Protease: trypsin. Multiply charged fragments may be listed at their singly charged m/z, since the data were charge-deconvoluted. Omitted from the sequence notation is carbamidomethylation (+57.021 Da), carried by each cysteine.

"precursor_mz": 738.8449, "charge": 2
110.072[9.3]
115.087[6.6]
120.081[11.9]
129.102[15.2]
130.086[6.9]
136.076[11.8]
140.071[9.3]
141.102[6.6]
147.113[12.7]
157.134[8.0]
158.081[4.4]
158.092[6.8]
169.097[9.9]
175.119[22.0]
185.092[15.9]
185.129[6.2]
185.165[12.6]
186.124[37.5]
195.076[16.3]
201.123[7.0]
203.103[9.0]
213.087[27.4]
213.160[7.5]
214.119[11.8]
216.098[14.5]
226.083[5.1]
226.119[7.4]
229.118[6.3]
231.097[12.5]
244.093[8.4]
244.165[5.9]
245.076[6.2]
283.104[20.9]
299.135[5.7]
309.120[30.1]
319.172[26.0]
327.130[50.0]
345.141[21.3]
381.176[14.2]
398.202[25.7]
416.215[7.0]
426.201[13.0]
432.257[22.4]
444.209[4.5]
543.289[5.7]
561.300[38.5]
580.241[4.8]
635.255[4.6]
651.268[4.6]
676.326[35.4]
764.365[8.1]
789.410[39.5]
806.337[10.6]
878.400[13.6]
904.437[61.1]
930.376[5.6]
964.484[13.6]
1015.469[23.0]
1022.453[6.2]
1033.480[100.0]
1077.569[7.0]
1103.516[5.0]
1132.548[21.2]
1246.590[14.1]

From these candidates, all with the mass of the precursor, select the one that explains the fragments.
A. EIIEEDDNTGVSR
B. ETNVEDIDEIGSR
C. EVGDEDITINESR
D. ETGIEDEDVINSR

ETNVEDIDEIGSR, candidate B. Matched b and y ions stand at 1 for A, 13 for B, 2 for C and 3 for D.

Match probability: 0.99
Peak annotations: y1-17 (158.092) | y1 (175.119) | internal NV-28 (186.124) | internal VE-28 (201.123) | a2 (203.103) | b2-18 (213.087) | internal NV (214.119) | internal TN (216.098) | internal VE (229.118) | b2 (231.097) | internal ED (245.076) | y3 (319.172) | b3-18 (327.130) | b3 (345.141) | a4 (416.215) | b4-18 (426.201) | y4 (432.257) | b4 (444.209) | y5-18 (543.289) | y5 (561.300) | y6 (676.326) | y7 (789.410) | y8 (904.437) | y9-18 (1015.469) | y9 (1033.480) | y10 (1132.548) | y11 (1246.590)